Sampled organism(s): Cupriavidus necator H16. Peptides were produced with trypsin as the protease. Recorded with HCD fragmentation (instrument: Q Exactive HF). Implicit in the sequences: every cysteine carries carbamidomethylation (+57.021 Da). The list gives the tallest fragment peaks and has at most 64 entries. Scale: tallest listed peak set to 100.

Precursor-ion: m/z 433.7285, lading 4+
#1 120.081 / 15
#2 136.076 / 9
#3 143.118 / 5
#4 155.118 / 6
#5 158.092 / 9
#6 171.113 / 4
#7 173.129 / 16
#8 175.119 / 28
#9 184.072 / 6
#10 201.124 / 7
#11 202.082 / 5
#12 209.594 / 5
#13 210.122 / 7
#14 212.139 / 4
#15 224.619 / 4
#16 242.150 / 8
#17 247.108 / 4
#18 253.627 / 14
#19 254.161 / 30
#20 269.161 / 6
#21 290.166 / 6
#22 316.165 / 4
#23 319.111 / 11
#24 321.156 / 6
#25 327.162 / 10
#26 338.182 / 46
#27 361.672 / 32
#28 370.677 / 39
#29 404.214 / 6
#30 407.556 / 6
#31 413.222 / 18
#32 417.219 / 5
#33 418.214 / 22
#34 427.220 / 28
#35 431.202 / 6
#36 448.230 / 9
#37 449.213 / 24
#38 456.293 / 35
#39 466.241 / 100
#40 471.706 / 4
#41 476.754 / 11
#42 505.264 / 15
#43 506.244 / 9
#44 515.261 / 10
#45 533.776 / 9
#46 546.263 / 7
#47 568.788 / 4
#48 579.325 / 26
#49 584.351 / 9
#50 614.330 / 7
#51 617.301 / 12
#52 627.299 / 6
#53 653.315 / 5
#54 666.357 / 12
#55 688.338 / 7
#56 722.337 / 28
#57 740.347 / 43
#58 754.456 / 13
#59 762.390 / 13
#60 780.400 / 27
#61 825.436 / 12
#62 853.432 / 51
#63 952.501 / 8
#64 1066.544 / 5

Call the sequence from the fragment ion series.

The 4+ precursor ion, m/z 433.7285, has neutral mass 1730.885 Da.

The y-ion series, read from the C-terminus, with a start of 19.018 (water plus a proton):
y1 175.119: +156.101 = R
y2 338.182: +163.063 = Y
y3 466.241: +128.059 = Q
y4 579.325: +113.084 = L/I
y5 666.357: +87.032 = S
y 780.400: +114.043 = a mass that would fit N, or G + G
From: last y ion; to: whole peptide (MH+); difference: 951.49 = residues not identified by this step

b series from the N-terminal end, starting value H+ (1.007):
b2 254.161: +253.154 = a gap that could be P + R
b4 506.244: +252.083 = a gap that could be D + H
b5 653.315: +147.071 = F
b6 740.347: +87.032 = S
b7 853.432: +113.085 = L/I
b8 952.501: +99.069 = V
b 1066.544: +114.043 = a mass that would fit N, or G + G

The steps fix [253.154][252.083]FSLV[114.043]SLQYR, where a mass stands for residues that they leave open. Mass does not tell L from I, so L stands for either.

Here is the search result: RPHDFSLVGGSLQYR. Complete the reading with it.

253.154 Da is RP, whose residues add up to 253.154.
252.083 Da is HD, whose residues add up to 252.086.
114.043 Da is GG, whose residues add up to 114.043.
The peptide's calculated mass is 1730.885 Da.

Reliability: very strong, 99%
Explained peaks: 466.241 (y3); 853.432 (b7); 338.182 (y2); 740.347 (b6); 370.677 (b6²⁺); 361.672 (b6-H2O²⁺); 254.161 (b2); 722.337 (b6-H2O); 427.220 (b7²⁺); 175.119 (y1); 780.400 (y7); 579.325 (y4); 449.213 (y3-NH3); 418.214 (b7-H2O²⁺); 173.129 (int(SL-CO)); 120.081 (immonium F); 505.264 (b9²⁺); 253.627 (b4²⁺); 762.390 (y7-H2O); 825.436 (a7); 666.357 (y5); 476.754 (b8²⁺); 327.162 (b5²⁺); 533.776 (b10²⁺); 136.076 (immonium Y); 506.244 (b4); 158.092 (y1-NH3); 448.230 (y3-H2O); 242.150 (int(LQ)); 952.501 (b8); 201.124 (int(SL)); 290.166 (y4²⁺); 184.072 (int(GGS-H2O)); 321.156 (y2-NH3); 1066.544 (b10); 202.082 (int(GGS)); 653.315 (b5)